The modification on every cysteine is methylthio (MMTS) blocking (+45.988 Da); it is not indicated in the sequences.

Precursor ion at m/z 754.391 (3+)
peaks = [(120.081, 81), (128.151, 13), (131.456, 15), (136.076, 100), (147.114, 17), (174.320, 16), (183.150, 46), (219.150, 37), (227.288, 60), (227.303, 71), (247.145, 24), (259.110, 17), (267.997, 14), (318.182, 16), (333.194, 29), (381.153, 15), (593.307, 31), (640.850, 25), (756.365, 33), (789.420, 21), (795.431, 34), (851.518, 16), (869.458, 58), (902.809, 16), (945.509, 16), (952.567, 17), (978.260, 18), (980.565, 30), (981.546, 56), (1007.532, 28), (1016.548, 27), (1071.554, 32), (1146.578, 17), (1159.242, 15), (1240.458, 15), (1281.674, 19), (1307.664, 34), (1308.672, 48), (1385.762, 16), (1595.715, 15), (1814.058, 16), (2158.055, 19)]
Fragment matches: {"136.076": "imm Y", "147.114": "y1", "333.194": "y2", "381.153": "b3", "593.307": "b5", "756.365": "b6", "789.420": "y6", "869.458": "b7", "1016.548": "y8", "1146.578": "b9"}
Possible identities:
1. NHELVYLYNVNLVDEIWK | 0.99
Formula: C106H157N25O30
Neutral mass: 2260.151 Da
Order taken from the database: N1-E3, L4-V5, Y8-N9, N11-L12, V13-I16

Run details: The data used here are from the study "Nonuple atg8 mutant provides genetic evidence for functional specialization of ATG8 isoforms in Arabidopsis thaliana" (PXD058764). organism=Arabidopsis thaliana. Recorded for this sample: strain: Col-0; material: seedlings, 7-day-old; extract: streptavidin pull-down of biotinylated proteins, on-bead trypsin digest. Protease: trypsin. Instrument and fragmentation method: Orbitrap Exploris 480, HCD.